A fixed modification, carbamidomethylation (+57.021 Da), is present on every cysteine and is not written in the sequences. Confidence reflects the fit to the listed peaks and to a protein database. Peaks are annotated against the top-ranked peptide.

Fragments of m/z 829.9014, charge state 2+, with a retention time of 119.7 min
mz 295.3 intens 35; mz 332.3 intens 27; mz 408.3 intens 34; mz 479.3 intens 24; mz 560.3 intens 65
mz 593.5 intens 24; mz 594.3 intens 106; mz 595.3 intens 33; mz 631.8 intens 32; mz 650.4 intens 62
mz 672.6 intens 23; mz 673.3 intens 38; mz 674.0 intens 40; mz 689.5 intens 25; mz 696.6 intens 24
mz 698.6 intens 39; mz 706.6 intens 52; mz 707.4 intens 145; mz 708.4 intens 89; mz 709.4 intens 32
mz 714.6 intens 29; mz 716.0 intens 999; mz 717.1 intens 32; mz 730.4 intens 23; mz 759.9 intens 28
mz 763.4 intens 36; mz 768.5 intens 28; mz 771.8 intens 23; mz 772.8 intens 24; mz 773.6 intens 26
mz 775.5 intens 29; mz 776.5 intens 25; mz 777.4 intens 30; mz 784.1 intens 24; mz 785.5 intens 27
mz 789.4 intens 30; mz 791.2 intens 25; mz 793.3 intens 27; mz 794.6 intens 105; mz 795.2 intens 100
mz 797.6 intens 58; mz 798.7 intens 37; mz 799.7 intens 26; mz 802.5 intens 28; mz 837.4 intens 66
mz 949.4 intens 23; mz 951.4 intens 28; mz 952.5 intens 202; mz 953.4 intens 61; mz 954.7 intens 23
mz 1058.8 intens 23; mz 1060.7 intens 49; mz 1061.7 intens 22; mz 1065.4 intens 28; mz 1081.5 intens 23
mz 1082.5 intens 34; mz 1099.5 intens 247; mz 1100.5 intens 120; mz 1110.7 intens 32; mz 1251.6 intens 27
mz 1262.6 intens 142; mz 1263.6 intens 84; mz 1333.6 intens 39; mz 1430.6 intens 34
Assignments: 295.3 -> y2, 408.3 -> y3, 560.3 -> b5, 594.3 -> y4, 595.3 -> y4 M+1, 631.8 -> y9(2+), 707.4 -> b6, 708.4 -> y5, 709.4 -> y5 M+1, 716.0 -> y11(2+), 837.4 -> y6, 951.4 -> b8, 952.5 -> y7, 953.4 -> y7 M+1, 1065.4 -> b9, 1081.5 -> y8-18, 1082.5 -> y8-17, 1099.5 -> y8, 1100.5 -> y8 M+1, 1251.6 -> b10, 1262.6 -> y9, 1263.6 -> y9 M+1, 1333.6 -> y10, 1430.6 -> y11
Candidate: IDPAYFDENWLNR[Label:13C(6)] - almost certain
Modified residues: a heavy SILAC label on R13
Molecular formula: C70[13C]6H105N19O23
Calculated monoisotopic mass: 1657.7832 Da
Share of listed intensity explained: 66%
Bond coverage: 10 of 12
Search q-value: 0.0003
From protein: Protein Hook homolog 3 (HOOK3, Q86VS8)
Precursor neutral mass: 1657.788 Da

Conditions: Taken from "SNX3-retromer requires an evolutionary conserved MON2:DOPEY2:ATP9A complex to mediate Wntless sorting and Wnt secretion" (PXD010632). Species of origin: Homo sapiens. The proteins underwent trypsin digestion. Mass spectrometer LTQ Orbitrap Velos, fragmentation CID. The fragment scans are low resolution (about ±0.5 m/z).